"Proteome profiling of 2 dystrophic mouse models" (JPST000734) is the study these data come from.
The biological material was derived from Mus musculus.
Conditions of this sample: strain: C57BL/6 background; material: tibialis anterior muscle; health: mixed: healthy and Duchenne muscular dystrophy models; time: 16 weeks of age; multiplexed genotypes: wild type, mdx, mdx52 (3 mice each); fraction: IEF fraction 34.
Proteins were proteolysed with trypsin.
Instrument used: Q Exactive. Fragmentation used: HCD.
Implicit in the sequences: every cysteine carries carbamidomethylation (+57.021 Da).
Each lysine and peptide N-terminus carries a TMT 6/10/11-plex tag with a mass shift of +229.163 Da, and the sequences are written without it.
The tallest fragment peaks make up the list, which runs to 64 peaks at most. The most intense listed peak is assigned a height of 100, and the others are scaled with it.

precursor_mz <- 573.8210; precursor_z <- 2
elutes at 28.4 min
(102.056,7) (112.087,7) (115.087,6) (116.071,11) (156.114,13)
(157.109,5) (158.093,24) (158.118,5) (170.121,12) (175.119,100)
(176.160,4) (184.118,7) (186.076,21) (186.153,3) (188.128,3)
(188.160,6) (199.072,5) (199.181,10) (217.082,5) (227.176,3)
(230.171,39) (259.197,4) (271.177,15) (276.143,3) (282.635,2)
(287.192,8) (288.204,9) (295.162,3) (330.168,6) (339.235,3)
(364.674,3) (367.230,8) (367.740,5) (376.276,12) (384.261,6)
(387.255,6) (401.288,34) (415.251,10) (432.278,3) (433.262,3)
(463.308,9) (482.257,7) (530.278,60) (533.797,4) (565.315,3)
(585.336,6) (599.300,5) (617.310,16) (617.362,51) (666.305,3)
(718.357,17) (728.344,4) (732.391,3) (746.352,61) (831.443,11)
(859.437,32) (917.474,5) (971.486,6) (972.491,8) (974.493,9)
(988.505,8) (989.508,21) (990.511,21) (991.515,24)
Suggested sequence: GQDSELLR
Estimated confidence: almost certain
Modifications: only the fixed ones
Chemical formula: C45[13C]4H84N13[15N]O17
Theoretical neutral mass: 1145.6243 Da
Mass error: +2.7 ppm
Matched intensity: 68%
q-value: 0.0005
From protein: 1-phosphatidylinositol 4,5-bisphosphate phosphodiesterase delta-4 (Plcd4, Q8K3R3)
Location: 72-79
Protein's organism: Mus musculus
Observed mass: 1145.627 Da
Labelled peaks: 102.06 immonium E | 112.09 immonium R-NH3 | 157.11 y1-H2O | 158.09 y1-NH3 | 175.12 y1 | 199.07 internal SE-H2O | 199.18 internal LL-CO | 217.08 internal SE | 227.18 internal LL | 230.17 cleaved tag | 259.20 a1 | 271.18 y2-NH3 | 287.19 b1 | 288.20 y2 | 330.17 internal SEL | 384.26 y3-NH3 | 387.26 a2 | 401.29 y3 | 415.25 b2 | 530.28 b3 | 599.30 b4-H2O | 617.31 b4 | 617.36 y5 | 718.36 a5 | 728.34 b5-H2O | 732.39 y6 | 746.35 b5 | 831.44 a6 | 859.44 b6